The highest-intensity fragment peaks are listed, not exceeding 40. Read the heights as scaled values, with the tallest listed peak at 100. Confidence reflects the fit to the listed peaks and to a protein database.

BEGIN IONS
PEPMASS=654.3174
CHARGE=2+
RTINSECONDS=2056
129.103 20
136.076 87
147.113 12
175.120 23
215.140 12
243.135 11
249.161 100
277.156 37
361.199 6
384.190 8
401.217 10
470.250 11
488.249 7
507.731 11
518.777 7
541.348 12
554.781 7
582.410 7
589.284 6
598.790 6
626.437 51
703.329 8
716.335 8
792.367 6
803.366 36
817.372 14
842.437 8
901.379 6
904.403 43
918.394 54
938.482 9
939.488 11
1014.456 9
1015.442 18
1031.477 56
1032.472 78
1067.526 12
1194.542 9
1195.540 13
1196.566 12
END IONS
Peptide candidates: {"IYIDSNNSPER": "99%"}
Formula: C55H86N16O21 | Precursor error: +3.7 ppm | Matched intensity: 54% | Bonds covered: 8 of 10 | Organism: Zalophus californianus | Neutral mass: 1306.620 Da | Order not fixed by the main ion series: P9-E10
Peak identities: 136.076 imm(Y), 175.120 y1+, 249.161 a2+, 277.156 b2+, 384.190 y3-NH3+, 401.217 y3+, 488.249 y4+, 507.731 y9-NH3++, 716.335 y6+, 803.366 y7+, 918.394 y8+, 1014.456 y9-NH3+, 1031.477 y9+, 1194.542 y10+, 1195.540 y10+ iso1

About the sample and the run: Species: Zalophus californianus. Proteomics of cerebrospinal fluid from stranded California sea lions to find candidate biomarkers of domoic acid toxicosis. Animals were grouped as acute toxicosis (n=8), chronic toxicosis (n=19) or no toxicosis (n=13), with 40 post-mortem CSF samples analysed label-free. The protein sample was treated with trypsin for digestion. MS instrument: Orbitrap Fusion Lumos.